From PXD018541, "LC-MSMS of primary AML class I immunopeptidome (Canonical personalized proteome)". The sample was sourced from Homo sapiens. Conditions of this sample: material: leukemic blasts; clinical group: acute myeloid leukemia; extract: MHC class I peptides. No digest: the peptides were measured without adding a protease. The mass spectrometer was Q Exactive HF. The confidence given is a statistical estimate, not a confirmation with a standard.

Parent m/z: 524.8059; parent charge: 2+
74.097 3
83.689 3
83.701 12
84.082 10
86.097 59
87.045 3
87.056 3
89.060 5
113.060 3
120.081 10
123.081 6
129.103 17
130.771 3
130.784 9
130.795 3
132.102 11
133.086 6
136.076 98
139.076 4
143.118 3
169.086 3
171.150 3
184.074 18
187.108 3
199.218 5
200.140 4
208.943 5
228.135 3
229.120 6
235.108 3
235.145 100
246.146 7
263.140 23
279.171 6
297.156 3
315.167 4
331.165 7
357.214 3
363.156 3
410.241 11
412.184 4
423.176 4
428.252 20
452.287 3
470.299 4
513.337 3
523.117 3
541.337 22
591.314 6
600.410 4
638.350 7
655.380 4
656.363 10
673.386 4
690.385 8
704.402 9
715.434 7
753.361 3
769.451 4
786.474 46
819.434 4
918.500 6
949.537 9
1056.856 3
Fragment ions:
132.102: y1 +I
246.146: y2 +N
600.410: y5 +KLL
715.434: y6 +D
786.474: y7 +A
949.537: y8 +Y
263.140: b2 +VY
690.385: b6
228.135: y2-H2O
229.120: y2-NH3
769.451: y7-NH3
235.145: a2
235.108: YA internal
315.167: ADK internal
357.214: DKL internal
428.252: ADKL internal
470.299: DKLL internal
84.082: immonium K-NH3
86.097: immonium L/I
87.056: immonium N
136.076: immonium Y
Peptide matches:
* VYADKLLNI 99%
Modified residues: none
Monoisotopic mass: 1047.5964 Da
Precursor mass error: +0.8 ppm
Share of listed intensity explained: 63%
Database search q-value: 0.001
From protein: CTD small phosphatase-like protein 2 (CTDSPL2, Q05D32)
Residues: 354-362
Observed mass: 1047.597 Da